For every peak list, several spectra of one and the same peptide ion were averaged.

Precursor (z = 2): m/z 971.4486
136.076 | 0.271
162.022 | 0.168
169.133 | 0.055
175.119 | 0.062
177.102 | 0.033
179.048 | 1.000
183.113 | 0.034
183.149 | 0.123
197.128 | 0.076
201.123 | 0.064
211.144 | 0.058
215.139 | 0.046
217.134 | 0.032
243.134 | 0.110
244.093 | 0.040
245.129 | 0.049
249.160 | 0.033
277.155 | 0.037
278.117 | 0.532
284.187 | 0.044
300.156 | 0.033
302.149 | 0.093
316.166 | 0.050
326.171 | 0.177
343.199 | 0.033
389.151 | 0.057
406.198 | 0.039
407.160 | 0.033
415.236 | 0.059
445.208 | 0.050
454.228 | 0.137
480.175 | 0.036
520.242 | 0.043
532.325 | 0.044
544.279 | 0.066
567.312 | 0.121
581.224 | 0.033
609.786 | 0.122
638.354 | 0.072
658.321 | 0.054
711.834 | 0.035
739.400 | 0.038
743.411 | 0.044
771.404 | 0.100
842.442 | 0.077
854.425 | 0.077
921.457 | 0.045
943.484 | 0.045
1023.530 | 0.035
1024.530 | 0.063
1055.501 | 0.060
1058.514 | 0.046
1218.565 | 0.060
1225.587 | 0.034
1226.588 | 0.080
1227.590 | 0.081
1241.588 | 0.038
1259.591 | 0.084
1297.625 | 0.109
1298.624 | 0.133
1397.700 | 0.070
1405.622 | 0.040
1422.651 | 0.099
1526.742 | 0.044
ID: GFPIDQLATDSNYLEVC[+57.0215]
Probability: 99%
Modified residues: carbamidomethylation on C17 | Matched intensity: 67% | Bonds covered: 12 of 16 | Taxon: Escherichia coli
Fragment annotation:
136.076 | 0.271 imm. Y
162.022 | 0.168 ?
169.133 | 0.055 ?
175.119 | 0.062 ?
177.102 | 0.033 a2
179.048 | 1.000 y1
183.113 | 0.034 ?
183.149 | 0.123 int. PI-28
197.128 | 0.076 ?
201.123 | 0.064 ?
211.144 | 0.058 int. PI
215.139 | 0.046 int. LE-28
217.134 | 0.032 int. FP-28
243.134 | 0.110 int. LE
244.093 | 0.040 int. DQ
245.129 | 0.049 int. FP
249.160 | 0.033 int. YL-28
277.155 | 0.037 int. YL
278.117 | 0.532 y2
284.187 | 0.044 ?
300.156 | 0.033 ?
302.149 | 0.093 b3
316.166 | 0.050 ?
326.171 | 0.177 int. PID
343.199 | 0.033 ?
389.151 | 0.057 y3-18
406.198 | 0.039 int. YLE
407.160 | 0.033 y3
415.236 | 0.059 b4
445.208 | 0.050 ?
454.228 | 0.137 int. PIDQ
480.175 | 0.036 int. DSNY
520.242 | 0.043 y4
532.325 | 0.044 ?
544.279 | 0.066 ?
567.312 | 0.121 int. PIDQL
581.224 | 0.033 ?
609.786 | 0.122 ?
638.354 | 0.072 int. PIDQLA
658.321 | 0.054 b6
711.834 | 0.035 ?
739.400 | 0.038 ?
743.411 | 0.044 a7
771.404 | 0.100 b7
842.442 | 0.077 b8
854.425 | 0.077 ?
921.457 | 0.045 ?
943.484 | 0.045 b9
1023.530 | 0.035 ?
1024.530 | 0.063 ?
1055.501 | 0.060 ?
1058.514 | 0.046 b10
1218.565 | 0.060 ?
1225.587 | 0.034 ?
1226.588 | 0.080 ?
1227.590 | 0.081 ?
1241.588 | 0.038 b12-18
1259.591 | 0.084 b12
1297.625 | 0.109 ?
1298.624 | 0.133 ?
1397.700 | 0.070 ?
1405.622 | 0.040 b13-17
1422.651 | 0.099 b13
1526.742 | 0.044 ?

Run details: The sample was taken from Escherichia coli. Fragmentation was done with HCD.